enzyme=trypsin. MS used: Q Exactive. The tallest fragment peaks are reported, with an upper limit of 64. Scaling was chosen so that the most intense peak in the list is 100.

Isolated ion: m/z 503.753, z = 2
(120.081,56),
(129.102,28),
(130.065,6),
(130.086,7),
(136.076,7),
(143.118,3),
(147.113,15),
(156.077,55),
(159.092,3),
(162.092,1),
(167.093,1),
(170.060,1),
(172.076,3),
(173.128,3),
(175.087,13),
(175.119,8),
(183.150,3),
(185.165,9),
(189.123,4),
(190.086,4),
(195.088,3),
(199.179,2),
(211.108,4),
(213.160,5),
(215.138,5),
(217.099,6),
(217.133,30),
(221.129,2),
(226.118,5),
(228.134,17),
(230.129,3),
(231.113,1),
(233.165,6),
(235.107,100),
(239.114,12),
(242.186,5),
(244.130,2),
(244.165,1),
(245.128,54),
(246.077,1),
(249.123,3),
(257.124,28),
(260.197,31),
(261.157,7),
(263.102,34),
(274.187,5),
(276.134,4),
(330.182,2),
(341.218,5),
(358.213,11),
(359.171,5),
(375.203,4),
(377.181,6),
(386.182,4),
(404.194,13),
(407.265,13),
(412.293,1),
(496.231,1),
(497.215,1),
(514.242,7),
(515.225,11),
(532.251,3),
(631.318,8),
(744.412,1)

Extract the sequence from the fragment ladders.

Converting the precursor at m/z 503.753 (2+) to neutral mass gives 1005.491 Da.

The y series is read from the C-terminus and starts from water plus a proton (19.018):
y1 156.077: +137.059 = H
y2 257.124: +101.047 = T
y3 404.194: +147.070 = F
y4 532.251: +128.057 = Q
y5 631.318: +99.067 = V
Remainder from the last y ion to MH+: 375.18 = a gap that this step does not resolve

Reading, N- to C-terminus: <gap 375.18>VQFTH (unresolved stretches are given as masses).

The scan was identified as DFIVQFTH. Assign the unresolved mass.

- DFI: calculated 375.179, observed 375.18
Whole peptide: calculated 1005.492 Da, measured 1005.491.

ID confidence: very strong, 99%
Ions assigned: 156.077 y1 | 257.124 y2 | 404.194 y3 | 532.251 y4 | 631.318 y5 | 263.102 b2 | 239.114 y2-H2O | 386.182 y3-H2O | 514.242 y4-H2O | 515.225 y4-NH3 | 235.107 a2 | 185.165 int(IV-CO) | 213.160 int(IV) | 221.129 int(FT-CO) | 228.134 int(VQ) | 231.113 int(FT-H2O) | 249.123 int(FT) | 276.134 int(QF) | 341.218 int(IVQ) | 359.171 int(QFT-H2O) | 375.203 int(VQF) | 377.181 int(QFT) | 120.081 imm F